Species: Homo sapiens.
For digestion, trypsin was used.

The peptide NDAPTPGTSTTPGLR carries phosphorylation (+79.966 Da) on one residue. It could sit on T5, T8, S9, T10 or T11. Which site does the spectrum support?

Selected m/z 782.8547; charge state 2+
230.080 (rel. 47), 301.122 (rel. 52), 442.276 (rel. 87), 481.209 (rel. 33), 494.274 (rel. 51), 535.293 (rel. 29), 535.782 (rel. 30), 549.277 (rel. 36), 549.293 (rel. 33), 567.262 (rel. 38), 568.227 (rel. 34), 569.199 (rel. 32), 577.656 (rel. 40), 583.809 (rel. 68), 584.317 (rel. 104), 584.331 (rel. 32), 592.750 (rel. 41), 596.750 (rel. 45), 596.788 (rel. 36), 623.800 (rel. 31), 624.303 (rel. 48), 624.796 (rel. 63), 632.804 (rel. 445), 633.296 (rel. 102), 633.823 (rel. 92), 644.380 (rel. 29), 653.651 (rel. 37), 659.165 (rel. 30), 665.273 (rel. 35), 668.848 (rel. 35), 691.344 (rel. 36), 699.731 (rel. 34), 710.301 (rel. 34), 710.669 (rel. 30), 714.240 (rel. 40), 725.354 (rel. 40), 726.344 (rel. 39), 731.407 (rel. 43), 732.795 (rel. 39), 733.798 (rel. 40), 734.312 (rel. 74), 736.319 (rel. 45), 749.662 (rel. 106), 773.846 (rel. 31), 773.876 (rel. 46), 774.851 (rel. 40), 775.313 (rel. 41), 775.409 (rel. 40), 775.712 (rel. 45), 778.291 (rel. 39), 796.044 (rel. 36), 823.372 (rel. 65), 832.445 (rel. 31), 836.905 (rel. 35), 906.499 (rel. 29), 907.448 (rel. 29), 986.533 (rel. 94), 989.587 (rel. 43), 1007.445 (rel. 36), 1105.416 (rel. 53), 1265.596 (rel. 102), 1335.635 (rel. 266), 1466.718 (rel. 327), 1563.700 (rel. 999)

The site is T5, and the peptide is written NDAPT[Phospho]PGTSTTPGLR. A fit to y8 at 832.445 and y10 at 986.533 is obtained with T5 and not with T8. What is seen for y7 at 731.407, y8 at 832.445 and y10 at 986.533 fits T5 and does not fit S9. The ion evidence from y7 at 731.407, y8 at 832.445 and y10 at 986.533 matches a modified T5 and not a modification on T10.

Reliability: 99%
What each peak is:
| m/z | ion |
|---|---|
| 230.080 | b2 |
| 442.276 | y4 |
| 481.209 | b5-H3PO4 |
| 535.293 | y11-H3PO4 2+ |
| 583.809 | y12-H3PO4 2+ |
| 623.800 | y12-H2O 2+ |
| 632.804 | y12 2+ |
| 644.380 | y6 |
| 731.407 | y7 |
| 736.319 | b8-H3PO4 |
| 773.846 | p-H2O 2+ |
| 823.372 | b9-H3PO4 |
| 832.445 | y8 |
| 986.533 | y10 |
| 1105.416 | b11-H2O |
| 1335.635 | y13 |